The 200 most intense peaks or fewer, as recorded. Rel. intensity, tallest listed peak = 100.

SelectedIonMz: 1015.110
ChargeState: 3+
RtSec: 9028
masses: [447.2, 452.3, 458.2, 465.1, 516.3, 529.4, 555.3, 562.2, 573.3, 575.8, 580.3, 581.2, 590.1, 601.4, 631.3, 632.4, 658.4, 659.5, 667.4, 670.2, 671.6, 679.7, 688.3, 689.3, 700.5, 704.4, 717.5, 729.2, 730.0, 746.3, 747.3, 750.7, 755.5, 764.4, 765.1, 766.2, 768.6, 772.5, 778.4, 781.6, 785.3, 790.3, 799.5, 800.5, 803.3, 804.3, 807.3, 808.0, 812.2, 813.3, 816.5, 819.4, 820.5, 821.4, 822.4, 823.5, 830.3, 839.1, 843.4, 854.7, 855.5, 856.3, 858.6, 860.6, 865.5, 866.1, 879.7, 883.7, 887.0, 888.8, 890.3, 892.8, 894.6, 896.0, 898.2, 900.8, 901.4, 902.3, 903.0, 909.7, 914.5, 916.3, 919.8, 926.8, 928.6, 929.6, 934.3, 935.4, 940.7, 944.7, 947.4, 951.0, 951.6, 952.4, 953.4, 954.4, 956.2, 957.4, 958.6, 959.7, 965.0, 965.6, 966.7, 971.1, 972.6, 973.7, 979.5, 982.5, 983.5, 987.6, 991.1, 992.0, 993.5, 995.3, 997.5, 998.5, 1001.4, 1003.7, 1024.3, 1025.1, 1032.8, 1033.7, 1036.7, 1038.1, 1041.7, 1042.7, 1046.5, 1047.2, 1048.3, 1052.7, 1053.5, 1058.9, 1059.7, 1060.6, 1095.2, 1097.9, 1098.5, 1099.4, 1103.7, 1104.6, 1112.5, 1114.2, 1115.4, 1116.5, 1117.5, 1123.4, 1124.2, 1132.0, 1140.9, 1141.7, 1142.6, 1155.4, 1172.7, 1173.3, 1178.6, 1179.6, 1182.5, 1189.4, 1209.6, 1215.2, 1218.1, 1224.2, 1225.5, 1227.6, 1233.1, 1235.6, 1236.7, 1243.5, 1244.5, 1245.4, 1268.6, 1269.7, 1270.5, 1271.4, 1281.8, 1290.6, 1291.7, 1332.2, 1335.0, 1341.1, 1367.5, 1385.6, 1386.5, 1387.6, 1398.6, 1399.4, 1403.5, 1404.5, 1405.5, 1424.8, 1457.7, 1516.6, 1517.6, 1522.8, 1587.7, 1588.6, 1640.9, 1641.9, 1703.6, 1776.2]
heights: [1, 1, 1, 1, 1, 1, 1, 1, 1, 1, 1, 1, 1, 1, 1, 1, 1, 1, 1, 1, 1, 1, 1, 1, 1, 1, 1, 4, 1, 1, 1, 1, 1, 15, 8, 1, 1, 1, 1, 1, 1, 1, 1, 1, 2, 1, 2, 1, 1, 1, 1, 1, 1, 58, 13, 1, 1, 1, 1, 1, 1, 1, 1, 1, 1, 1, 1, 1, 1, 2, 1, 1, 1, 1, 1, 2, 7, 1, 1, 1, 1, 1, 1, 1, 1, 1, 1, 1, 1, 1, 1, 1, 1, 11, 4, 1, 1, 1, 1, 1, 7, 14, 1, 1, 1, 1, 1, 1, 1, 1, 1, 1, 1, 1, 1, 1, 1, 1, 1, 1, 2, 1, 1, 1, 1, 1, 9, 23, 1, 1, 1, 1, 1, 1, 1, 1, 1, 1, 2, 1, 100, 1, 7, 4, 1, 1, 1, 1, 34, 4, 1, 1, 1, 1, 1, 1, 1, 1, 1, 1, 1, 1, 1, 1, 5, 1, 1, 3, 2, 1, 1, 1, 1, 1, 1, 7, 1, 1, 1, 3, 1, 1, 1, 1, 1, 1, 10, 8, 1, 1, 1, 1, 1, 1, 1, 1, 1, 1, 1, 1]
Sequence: (tmt)-ENQVVELHYDAIC(cam)QYMGPSDTDDD (99%)
Elemental formula: C125[13C]4H192N31[15N]O49S2 | Protein's organism: Homo sapiens | Precursor neutral mass: 3042.308 Da
Matched peaks: 729.2 (b10++), 764.4 (y7+), 803.3 (y8-H2O+), 804.3 (y8-H2O+ isotope), 821.4 (y8+), 822.4 (y8+ isotope), 901.4 (b13++), 952.4 (y9+), 953.4 (y9+ isotope), 965.0 (b14++), 1046.5 (b15++), 1112.5 (b16++), 1115.4 (y10+), 1116.5 (y10+ isotope), 1140.9 (b17++), 1243.5 (y11+), 1244.5 (y11+ isotope), 1403.5 (y12+), 1404.5 (y12+ isotope)

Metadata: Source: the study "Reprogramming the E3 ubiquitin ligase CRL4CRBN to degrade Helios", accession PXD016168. Organism of origin: Homo sapiens. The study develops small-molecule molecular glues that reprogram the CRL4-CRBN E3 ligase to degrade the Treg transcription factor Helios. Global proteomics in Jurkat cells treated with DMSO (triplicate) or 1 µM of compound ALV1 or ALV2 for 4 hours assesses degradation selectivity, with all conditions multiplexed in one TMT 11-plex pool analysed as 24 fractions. Enzymatic digestion was performed using trypsin. The fragmentation method was CID, and the measurements were made on Orbitrap Fusion Lumos. Low-resolution MS/MS; allow 0.5 m/z on fragment masses.